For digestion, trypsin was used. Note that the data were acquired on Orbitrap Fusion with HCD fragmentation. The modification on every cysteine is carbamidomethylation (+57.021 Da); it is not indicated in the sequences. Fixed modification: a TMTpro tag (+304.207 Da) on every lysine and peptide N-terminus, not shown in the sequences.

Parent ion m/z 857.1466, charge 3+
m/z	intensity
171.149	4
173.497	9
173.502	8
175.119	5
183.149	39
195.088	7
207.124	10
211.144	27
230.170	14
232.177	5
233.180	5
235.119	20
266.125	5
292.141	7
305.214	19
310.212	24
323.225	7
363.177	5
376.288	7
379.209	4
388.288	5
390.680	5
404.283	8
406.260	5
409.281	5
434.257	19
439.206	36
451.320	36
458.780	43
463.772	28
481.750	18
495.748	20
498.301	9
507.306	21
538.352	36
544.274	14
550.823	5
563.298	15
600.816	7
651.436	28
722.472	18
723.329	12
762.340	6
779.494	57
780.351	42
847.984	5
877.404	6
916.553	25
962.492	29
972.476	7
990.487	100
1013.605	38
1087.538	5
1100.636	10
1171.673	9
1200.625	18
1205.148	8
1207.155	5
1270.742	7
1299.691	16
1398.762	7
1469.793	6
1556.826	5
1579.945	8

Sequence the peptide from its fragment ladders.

The precursor's neutral mass is 2568.418 Da, given m/z 857.1466 and charge 3+.

y ladder (C-terminus first), start = water + proton (19.018):
y1 451.320: +432.302 = K(+304.21)
y2 538.352: +87.032 = S
y3 651.436: +113.084 = L/I
y4 722.472: +71.036 = A
y5 779.494: +57.022 = G
y6 916.553: +137.059 = H
y7 1013.605: +97.052 = P
y8 1100.636: +87.031 = S
y9 1171.673: +71.037 = A
y10 1270.742: +99.069 = V
y? 1579.945: +309.203 = an open gap
Difference between MH+ and the last y ion: 989.48 = an open gap

b ladder from the N-terminus, baseline proton = 1.007:
b1 434.257: +433.250 = E with the terminal +304.21
b2 563.298: +129.041 = E
b3 723.329: +160.031 = C(+57.02)
b4 780.351: +57.022 = G
b5 877.404: +97.053 = P
b6 990.487: +113.083 = L/I
b7 1087.538: +97.051 = P
b8 1200.625: +113.087 = L/I
b9 1299.691: +99.066 = V
b10 1398.762: +99.071 = V
b11 1469.793: +71.031 = A
b12 1556.826: +87.033 = S

The matched peptide is EECGPLPIVVASPHGALSK, calculated mass 2568.423 Da. Note that the steps do not separate L from I.

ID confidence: 0.99
Labelled peaks:
183.149: int(PL-CO)
195.088: int(HG)
207.124: int(PH-CO)
211.144: int(PL)
235.119: int(PH)
266.125: int(HGA)
292.141: int(PHG)
305.214: tag ion
310.212: int(PIV)
363.177: int(PHGA)
379.209: int(HGAL)
406.260: a_1
409.281: int(PIVV)
434.257: b_1
451.320: y_1
458.780: y_6^2
498.301: y_7-H2O^2
507.306: y_7^2
538.352: y_2
550.823: y_8^2
563.298: b_2
651.436: y_3
722.472: y_4
723.329: b_3
762.340: b_4-H2O
779.494: y_5
780.351: b_4
877.404: b_5
916.553: y_6
962.492: a_6
972.476: b_6-H2O
990.487: b_6
1013.605: y_7
1087.538: b_7
1100.636: y_8
1171.673: y_9
1200.625: b_8
1270.742: y_10
1299.691: b_9
1398.762: b_10
1469.793: b_11
1556.826: b_12
1579.945: y_13